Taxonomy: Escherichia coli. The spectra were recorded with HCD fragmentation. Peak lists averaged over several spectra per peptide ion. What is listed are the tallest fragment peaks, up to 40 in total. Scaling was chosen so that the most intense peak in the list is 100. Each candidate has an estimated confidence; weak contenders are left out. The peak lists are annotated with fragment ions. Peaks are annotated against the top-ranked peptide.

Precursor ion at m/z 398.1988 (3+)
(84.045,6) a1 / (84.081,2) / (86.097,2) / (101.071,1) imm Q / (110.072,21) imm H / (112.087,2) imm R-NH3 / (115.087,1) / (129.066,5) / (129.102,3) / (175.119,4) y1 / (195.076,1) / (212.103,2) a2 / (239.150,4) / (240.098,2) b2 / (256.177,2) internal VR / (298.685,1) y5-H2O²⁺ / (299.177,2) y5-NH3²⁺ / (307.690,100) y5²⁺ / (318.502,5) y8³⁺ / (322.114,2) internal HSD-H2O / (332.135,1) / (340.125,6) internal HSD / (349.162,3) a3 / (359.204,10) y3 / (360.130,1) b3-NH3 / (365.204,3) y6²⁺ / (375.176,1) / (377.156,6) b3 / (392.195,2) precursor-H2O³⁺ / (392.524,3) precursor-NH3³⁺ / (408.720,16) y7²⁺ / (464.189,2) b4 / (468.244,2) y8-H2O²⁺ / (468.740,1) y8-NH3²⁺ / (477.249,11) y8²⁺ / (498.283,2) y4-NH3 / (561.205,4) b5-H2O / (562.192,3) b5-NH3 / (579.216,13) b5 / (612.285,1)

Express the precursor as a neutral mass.
By the relation M = (m/z − 1.00728) × 3, M is 1191.575 Da.

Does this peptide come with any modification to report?
Yes (cyclisation to pyroglutamate on Q1).

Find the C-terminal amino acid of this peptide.
Arginine [R].

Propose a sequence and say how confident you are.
{"Q[-17.0265]QHSDVRPSR": "99%"}